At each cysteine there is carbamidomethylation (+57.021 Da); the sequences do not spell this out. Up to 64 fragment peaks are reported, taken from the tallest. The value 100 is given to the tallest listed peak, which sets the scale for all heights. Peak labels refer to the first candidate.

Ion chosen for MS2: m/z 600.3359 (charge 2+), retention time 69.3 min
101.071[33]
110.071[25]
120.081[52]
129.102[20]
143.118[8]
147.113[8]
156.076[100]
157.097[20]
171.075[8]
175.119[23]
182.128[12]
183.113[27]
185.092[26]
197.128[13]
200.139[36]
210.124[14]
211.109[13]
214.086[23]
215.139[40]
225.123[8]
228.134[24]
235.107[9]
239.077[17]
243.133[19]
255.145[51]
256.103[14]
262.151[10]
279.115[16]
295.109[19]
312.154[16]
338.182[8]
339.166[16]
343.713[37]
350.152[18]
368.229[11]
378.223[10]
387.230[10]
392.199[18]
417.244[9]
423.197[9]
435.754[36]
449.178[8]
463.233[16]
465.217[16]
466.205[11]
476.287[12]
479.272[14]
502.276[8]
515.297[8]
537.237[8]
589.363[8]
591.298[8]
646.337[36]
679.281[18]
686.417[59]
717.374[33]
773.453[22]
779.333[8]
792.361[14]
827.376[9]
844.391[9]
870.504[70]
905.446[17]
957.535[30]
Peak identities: 175.12 [y1], 476.29 [y4], 589.36 [y5], 686.42 [y6], 343.71 [y6(2+)], 773.45 [y7], 387.23 [y7(2+)], 870.50 [y8], 435.75 [y8(2+)], 957.54 [y9], 479.27 [y9(2+)], 243.13 [b2], 378.22 [y7-H2O(2+)], 225.12 [b2-H2O], 312.15 [b3-H2O], 215.14 [a2]
Sequence: ELSPSPLSTLR (near certain)
Chemical formula: C52H90N14O18; Theoretical neutral mass: 1198.6558 Da; Error: +1.2 ppm; Matched intensity: 31%; Backbone bonds with an ion: 7 of 10; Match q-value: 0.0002

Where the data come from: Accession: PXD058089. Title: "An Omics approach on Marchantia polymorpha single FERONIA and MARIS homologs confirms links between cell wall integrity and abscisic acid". The sample under study is from Marchantia polymorpha. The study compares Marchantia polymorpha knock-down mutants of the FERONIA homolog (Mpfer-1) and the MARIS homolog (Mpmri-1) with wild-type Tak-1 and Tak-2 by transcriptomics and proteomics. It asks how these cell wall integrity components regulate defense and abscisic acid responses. Recorded for this sample: run type: fraction series; material: thallus with rhizoids; pooled conditions: Tak-1, Tak-2, Mpfer-1, Mpmri-1; extract: strong cation exchange fractionation; fraction: SCX fraction 7. Digestion protease: trypsin. MS/MS on Q Exactive Plus, fragmentation by HCD.